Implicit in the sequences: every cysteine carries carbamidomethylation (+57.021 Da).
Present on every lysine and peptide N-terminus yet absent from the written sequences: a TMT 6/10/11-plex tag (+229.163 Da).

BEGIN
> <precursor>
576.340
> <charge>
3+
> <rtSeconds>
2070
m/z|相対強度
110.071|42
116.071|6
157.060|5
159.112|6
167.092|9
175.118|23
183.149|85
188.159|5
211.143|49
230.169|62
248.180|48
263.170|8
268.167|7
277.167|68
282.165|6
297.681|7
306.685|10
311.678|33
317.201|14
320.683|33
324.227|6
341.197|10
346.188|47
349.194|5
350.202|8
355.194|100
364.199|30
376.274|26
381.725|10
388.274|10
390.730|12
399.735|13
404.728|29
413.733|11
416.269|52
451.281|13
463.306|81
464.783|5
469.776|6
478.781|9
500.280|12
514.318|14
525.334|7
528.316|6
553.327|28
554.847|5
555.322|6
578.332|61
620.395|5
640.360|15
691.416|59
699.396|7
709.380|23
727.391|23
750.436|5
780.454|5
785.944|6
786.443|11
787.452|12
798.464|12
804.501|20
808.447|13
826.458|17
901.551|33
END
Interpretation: SVHSSVPLLN(deam)SK
Certainty: 0.99
Alternative assignments: nothing close
Elemental formula: C71[13C]8H133N17[15N]2O23
Monoisotopic mass: 1726.0031 Da
Explained intensity: 75%
Bond coverage: 11 of 11
Source protein: Acetyl-CoA carboxylase 1 (Acaca, Q5SWU9)
Protein's organism: Mus musculus
Measured neutral mass: 1725.998 Da
Residues the ladder does not order: none
Peak annotations: 110.07 H immonium, 183.15 internal PL-CO, 211.14 internal PL, 230.17 cleaved tag, 277.17 b3 2+, 311.68 b4-H2O 2+, 317.20 b1, 320.68 b4 2+, 324.23 internal PLL, 355.19 b5-H2O 2+, 364.20 b5 2+, 376.27 y1, 388.27 a2, 404.73 b6-H2O 2+, 413.73 b6 2+, 416.27 b2, 451.28 y6 2+, 463.31 y2, 525.33 a3, 553.33 b3, 578.33 y3, 640.36 b4, 691.42 y4, 699.40 a5, 709.38 b5-H2O, 727.39 b5, 798.46 a6, 804.50 y5, 808.45 b6-H2O, 826.46 b6, 901.55 y6

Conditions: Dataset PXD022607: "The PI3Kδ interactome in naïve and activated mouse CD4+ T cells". The sample is from Mus musculus. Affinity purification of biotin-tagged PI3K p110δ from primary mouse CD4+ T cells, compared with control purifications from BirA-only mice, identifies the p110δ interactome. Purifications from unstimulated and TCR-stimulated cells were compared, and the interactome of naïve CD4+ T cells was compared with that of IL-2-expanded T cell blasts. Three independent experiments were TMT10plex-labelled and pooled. Conditions of this sample: material: CD4+ T cell blasts; extract: streptavidin affinity purification; mixed: p110δ-AviTag vs control pull-down, unstimulated vs TCR-stimulated. enzyme=trypsin. MS instrument: Q Exactive Plus | fragmentation: HCD.